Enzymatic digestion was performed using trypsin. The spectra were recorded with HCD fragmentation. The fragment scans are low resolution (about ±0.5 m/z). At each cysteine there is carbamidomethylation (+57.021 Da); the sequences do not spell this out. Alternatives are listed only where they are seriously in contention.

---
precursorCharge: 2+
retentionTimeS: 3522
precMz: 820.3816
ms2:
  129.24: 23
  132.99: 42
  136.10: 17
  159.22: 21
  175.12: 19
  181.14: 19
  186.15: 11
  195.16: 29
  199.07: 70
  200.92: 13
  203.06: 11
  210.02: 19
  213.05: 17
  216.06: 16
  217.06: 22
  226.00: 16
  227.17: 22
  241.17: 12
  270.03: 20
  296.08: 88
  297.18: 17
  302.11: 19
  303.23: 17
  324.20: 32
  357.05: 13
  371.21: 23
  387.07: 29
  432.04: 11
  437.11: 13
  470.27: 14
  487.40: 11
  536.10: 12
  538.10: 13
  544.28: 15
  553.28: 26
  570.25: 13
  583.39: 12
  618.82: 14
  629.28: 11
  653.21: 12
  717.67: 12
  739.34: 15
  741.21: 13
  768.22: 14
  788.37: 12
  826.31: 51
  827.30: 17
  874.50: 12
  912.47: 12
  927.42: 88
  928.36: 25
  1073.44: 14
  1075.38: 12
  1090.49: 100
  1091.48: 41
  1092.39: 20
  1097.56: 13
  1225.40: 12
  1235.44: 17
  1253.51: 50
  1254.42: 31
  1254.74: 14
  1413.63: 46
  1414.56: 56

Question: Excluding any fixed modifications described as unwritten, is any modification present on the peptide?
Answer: No, none.

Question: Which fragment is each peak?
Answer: 1090.49 is y8+, 927.42 is y7+, 199.07 is a2+, 826.31 is y6+, 1253.51 is y9+, 1413.63 is y10+, 1091.48 is y8+ isotope, 1254.42 is y9+ isotope, 387.07 is b3+, 553.28 is y4+, 928.36 is y7+ isotope, 227.17 is b2+, 159.22 is imm W, 175.12 is y1+, 827.30 is y6+ isotope, 136.10 is imm Y, 739.34 is y5+, 1073.44 is y8-NH3+

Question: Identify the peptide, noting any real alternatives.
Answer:
* LICYYTSWSQYR (very high, 99%)

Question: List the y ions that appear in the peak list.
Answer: y1, y4, y5, y6, y7, y8, y9 and y10.